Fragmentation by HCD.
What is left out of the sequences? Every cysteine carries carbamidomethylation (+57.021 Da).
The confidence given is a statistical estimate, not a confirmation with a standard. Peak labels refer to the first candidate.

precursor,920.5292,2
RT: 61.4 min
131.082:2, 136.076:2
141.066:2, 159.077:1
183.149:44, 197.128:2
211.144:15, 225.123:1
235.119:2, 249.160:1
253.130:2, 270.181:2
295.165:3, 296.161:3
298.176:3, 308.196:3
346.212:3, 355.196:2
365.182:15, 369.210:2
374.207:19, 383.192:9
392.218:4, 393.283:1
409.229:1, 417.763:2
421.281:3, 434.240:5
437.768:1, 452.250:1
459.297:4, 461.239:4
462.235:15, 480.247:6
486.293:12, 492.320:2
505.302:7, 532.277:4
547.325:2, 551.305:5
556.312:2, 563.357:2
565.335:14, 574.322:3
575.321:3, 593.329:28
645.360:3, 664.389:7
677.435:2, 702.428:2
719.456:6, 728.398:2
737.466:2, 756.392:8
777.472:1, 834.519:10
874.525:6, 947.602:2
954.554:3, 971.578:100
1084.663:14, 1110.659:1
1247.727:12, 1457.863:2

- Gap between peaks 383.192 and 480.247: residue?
  The gap amounts to 97.055; the matching residue is proline (P) at residue mass 97.053.

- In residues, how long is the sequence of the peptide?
  17 residues long.

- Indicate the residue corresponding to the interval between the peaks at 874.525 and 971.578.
  The interval measures 97.053 and matches proline (P), residue mass 97.053.

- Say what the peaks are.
  253.130: y2, 409.229: y3, 551.305: y5, 664.389: y6, 777.472: y7, 874.525: y8, 437.768: y8++, 971.578: y9, 486.293: y9++, 1084.663: y10, 1247.727: y11, 1457.863: y13, 225.123: b2, 296.161: b3, 383.192: b4, 480.247: b5, 593.329: b6, 756.392: b7, 235.119: y2-H2O, 954.554: y9-NH3, 365.182: b4-H2O, 462.235: b5-H2O, 575.321: b6-H2O, 197.128: a2, 355.196: a4, 452.250: a5, 565.335: a6, 728.398: a7, 131.082: internal AS-CO, 141.066: internal AS-H2O, 159.077: internal AS, 183.149: internal PI-CO, 211.144: internal PI, 298.176: internal SPI, 308.196: internal LPP, 369.210: internal IASP, 374.207: internal PIY, 421.281: internal LPPI, 461.239: internal SPIY, 492.320: internal PPILA, 563.357: internal PPILAA, 136.076: imm Y

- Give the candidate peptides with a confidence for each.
  #1 (pyro)-QIASPIYLPPILAARPH, 99%